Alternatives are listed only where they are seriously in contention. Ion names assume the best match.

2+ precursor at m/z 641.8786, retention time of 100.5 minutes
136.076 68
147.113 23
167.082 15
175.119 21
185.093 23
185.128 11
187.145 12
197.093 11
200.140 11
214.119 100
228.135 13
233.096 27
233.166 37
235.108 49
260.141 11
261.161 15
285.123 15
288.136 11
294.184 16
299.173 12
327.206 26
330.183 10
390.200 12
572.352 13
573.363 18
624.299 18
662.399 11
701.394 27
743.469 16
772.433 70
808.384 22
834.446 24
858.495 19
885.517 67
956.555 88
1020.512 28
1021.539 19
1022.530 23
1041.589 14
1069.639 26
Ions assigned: 175.119 [y1] | 185.128 [internal IA] | 197.093 [b2-NH3] | 200.140 [internal NI-CO] | 214.119 [b2] | 228.135 [internal NI] | 299.173 [internal NIA] | 327.206 [b3] | 572.352 [y5] | 701.394 [y6] | 772.433 [y7] | 885.517 [y8] | 956.555 [y9] | 1069.639 [y10]
First choice: VNIALAENLLGR
Est. probability: 99%
Alternative assignments: none
Elemental formula: C56H99N17O17
Precursor mass error: +1.7 ppm
Share of listed intensity explained: 47%
Neutral mass: 1281.743 Da

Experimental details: Organism(s): Bombyx mori. Enzyme used for proteolysis: trypsin. Instrument: Orbitrap Exploris 480; fragmentation: HCD.